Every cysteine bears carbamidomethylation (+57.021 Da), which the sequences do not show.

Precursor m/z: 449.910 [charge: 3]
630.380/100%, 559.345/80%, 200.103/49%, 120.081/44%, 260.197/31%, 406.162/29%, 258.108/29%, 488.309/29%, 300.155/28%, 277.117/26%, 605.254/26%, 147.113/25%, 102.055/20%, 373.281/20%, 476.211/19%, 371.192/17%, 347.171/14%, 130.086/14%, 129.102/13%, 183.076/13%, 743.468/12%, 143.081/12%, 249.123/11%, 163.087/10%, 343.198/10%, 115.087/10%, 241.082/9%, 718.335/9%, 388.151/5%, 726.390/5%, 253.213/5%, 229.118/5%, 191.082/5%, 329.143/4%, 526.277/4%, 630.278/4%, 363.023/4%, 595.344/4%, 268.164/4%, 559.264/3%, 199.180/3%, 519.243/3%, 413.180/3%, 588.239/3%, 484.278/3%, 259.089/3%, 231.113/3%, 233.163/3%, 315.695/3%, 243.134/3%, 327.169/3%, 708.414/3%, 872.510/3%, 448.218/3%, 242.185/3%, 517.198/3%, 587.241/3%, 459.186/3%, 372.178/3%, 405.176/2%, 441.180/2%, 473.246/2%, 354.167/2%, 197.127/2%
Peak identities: 102.055 [E immonium]; 115.087 [int(AA-CO)]; 120.081 [F immonium]; 129.102 [y1-H2O]; 130.086 [y1-NH3]; 143.081 [int(AA)]; 147.113 [y1]; 183.076 [b2-NH3]; 200.103 [b2]; 229.118 [int(DL)]; 242.185 [y2-H2O]; 243.134 [int(EL)]; 249.123 [int(FE-CO)]; 258.108 [int(AAD)]; 260.197 [y2]; 277.117 [int(FE)]; 300.155 [int(ADL)]; 315.695 [y6++]; 347.171 [b3]; 354.167 [int(EEL-H2O)]; 371.192 [int(LAAD)]; 372.178 [int(EEL)]; 373.281 [y3]; 388.151 [int(FEE-H2O)]; 405.176 [int(QFE)]; 406.162 [int(FEE)]; 448.218 [a4]; 459.186 [b4-NH3]; 476.211 [b4]; 488.309 [y4]; 519.243 [int(FEEL)]; 559.345 [y5]; 587.241 [b5-H2O]; 605.254 [b5]; 630.380 [y6]; 718.335 [b6]; 743.468 [y7]; 872.510 [y8]
Matches:
1. AQFEELAADLLK (confident, 99%)
Formula: C61H98N14O20; Calculated monoisotopic mass: 1346.7082 Da; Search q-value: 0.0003; Species: Nematostella vectensis

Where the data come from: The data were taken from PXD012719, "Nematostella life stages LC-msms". The biological source of the sample is Nematostella vectensis. The proteins were cleaved with trypsin. Note that the instrument was Q Exactive. Peaks come from MaxQuant's processed lists, in which most multiply charged fragments are given as 1+.